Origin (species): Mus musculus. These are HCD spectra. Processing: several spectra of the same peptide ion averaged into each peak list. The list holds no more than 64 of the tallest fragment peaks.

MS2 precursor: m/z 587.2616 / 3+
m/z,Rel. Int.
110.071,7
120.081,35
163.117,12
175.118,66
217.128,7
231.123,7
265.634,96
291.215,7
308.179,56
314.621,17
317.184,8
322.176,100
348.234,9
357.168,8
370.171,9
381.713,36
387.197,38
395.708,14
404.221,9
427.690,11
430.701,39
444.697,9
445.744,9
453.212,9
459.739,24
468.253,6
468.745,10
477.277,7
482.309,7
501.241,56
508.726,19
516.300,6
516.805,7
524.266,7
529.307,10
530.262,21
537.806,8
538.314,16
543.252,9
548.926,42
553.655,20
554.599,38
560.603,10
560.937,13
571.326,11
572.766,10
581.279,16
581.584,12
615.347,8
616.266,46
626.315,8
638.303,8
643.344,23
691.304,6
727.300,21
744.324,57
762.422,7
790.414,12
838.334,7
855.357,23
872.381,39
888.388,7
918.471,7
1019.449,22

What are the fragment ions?
175.118  y(1)+
387.197  y(3)+
501.241  y(4)+
616.266  y(5)+
744.324  y(6)+
872.381  y(7)+
1019.449  y(8)+
231.123  b(2)++
314.621  b(3)++
888.388  b(5)+
444.697  b(5)++
508.726  b(6)++
370.171  y(3)-NH3+
727.300  y(6)-NH3+
855.357  y(7)-NH3+
427.690  y(7)-H2O++
530.262  b(3)-H3PO4+
265.634  b(3)-H3PO4++
643.344  b(4)-H3PO4+
322.176  b(4)-H3PO4++
790.414  b(5)-H3PO4+
395.708  b(5)-H3PO4++
918.471  b(6)-H3PO4+
459.739  b(6)-H3PO4++
638.303  b(9)-H3PO4++
554.599  parent-H3PO4+++
581.584  parent-NH3+++
120.081  Imm-F

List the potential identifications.
#1 [iTRAQ4plex]-RC[Carbamidomethyl]S[Phospho]IFQQDNPDR, almost certain

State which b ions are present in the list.
b2, b3, b5 and b6.

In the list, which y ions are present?
y1, y3, y4, y5, y6, y7 and y8.